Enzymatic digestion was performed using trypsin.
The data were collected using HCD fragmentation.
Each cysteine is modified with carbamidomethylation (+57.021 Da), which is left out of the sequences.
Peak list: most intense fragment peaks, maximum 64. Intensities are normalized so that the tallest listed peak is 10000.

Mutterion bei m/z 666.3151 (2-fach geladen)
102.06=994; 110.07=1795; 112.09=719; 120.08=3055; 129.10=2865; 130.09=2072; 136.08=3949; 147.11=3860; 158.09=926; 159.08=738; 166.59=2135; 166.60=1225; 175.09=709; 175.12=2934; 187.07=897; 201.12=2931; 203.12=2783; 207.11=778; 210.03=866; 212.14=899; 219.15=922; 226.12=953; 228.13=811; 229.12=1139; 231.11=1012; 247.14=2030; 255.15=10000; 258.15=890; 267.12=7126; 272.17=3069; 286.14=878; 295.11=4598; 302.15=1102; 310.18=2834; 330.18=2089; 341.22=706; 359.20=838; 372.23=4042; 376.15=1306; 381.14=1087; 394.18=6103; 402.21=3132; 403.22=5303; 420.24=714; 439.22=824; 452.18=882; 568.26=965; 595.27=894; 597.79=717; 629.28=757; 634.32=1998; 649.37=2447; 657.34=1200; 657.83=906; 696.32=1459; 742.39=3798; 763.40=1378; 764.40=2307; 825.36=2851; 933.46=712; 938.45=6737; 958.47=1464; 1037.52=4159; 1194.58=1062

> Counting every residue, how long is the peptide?
Residues: 10.

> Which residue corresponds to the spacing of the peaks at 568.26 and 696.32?
The distance between the peaks is 128.06, which fits the residue mass of glutamine (Q), 128.06.

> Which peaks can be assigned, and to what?
imm. E at 102.06; imm. F at 120.08; y(1)-H2O at 129.10; y(1)-NH3 at 130.09; imm. Y at 136.08; y(1) at 147.11; b(2)-CH4SO at 231.11; a(2) at 267.12; b(2) at 295.11; y(2) at 310.18; b(3)-CH4SO at 330.18; b(3) at 394.18; y(3) at 439.22; y(4) at 568.26; y(5) at 696.32; y(6) at 825.36; y(7) at 938.45; y(8) at 1037.52

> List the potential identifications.
M[Oxidation]FVLEQEEYK (prob. 0.99)

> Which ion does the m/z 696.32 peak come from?
The identity of the m/z 696.32 peak is y(5): the last 5 residues (QEEYK), charge 1+.

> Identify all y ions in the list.
y1, y2, y3, y4, y5, y6, y7 and y8.

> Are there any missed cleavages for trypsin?
There are none.

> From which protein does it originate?
Myosin-2 (MYH2, Q9UKX2), residues 496 to 505; it is shared, with other genes numbering 9.